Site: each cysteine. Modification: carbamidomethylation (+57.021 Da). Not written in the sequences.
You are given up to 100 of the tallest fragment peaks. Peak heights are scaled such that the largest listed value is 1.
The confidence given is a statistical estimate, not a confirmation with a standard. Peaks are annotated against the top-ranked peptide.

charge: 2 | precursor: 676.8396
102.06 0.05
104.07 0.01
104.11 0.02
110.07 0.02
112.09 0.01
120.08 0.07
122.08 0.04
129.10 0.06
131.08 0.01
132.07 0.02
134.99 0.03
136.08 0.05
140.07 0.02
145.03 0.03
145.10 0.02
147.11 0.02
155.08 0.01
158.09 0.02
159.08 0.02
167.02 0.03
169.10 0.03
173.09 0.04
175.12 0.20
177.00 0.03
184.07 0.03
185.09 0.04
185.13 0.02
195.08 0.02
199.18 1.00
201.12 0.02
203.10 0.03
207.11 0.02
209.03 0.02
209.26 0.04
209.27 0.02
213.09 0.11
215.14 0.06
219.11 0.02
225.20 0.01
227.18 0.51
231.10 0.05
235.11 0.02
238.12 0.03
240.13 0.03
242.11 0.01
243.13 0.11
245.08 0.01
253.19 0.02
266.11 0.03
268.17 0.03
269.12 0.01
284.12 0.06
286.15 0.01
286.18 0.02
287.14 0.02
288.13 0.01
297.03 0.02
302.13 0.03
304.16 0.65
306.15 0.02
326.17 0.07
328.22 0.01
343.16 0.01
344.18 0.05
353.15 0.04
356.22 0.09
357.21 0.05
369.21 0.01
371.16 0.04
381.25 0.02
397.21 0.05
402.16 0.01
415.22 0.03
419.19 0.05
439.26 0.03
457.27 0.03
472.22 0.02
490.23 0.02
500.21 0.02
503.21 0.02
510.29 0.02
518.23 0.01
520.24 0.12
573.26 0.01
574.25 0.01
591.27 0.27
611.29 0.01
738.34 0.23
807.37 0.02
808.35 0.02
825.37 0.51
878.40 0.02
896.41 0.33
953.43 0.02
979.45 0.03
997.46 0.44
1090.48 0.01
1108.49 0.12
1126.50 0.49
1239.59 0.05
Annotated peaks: 102.06 = imm E | 112.09 = imm R-NH3 | 120.08 = imm F | 131.08 = int. AS-CO | 145.10 = int. TA-CO | 155.08 = int. TA-H2O | 158.09 = y1-NH3 | 159.08 = int. AS | 173.09 = int. TA | 175.12 = y1 | 199.18 = a2 | 203.10 = int. ET-CO | 207.11 = int. SF-CO | 213.09 = int. ET-H2O | 215.14 = int. LE-CO | 219.11 = int. FA | 227.18 = b2 | 231.10 = int. ET | 235.11 = int. SF | 243.13 = int. LE | 245.08 = int. DE | 284.12 = int. ETA-H2O | 286.15 = y2-H2O | 287.14 = y2-NH3 | 288.13 = int. ASF-H2O | 302.13 = int. ETA | 304.16 = y2 | 306.15 = int. ASF | 326.17 = int. LET-H2O | 328.22 = a3 | 344.18 = int. LET | 356.22 = b3 | 402.16 = y3-NH3 | 415.22 = int. LETA | 419.19 = y3 | 439.26 = b4-H2O | 457.27 = b4 | 490.23 = y9-H2O^2 | 503.21 = y4-NH3 | 510.29 = b5-H2O | 520.24 = y4 | 573.26 = y5-H2O | 574.25 = y5-NH3 | 591.27 = y5 | 611.29 = y11-H2O^2 | 738.34 = y6 | 807.37 = y7-H2O | 808.35 = y7-NH3 | 825.37 = y7 | 878.40 = y8-H2O | 896.41 = y8 | 979.45 = y9-H2O | 997.46 = y9 | 1108.49 = y10-H2O | 1126.50 = y10 | 1239.59 = y11
Top hit: LLETASFATDER (confident)
Mods: none
Molecular formula: C58H93N15O22
Theoretical neutral mass: 1351.6620 Da
Mass error: +2.0 ppm
Matched intensity: 85%

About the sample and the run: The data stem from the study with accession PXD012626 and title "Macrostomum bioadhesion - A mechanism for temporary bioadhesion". The origin of the sample is Macrostomum lignano. Sample details: strain: DV1. Protease for the digest: trypsin. Run on Q Exactive, fragmented with HCD.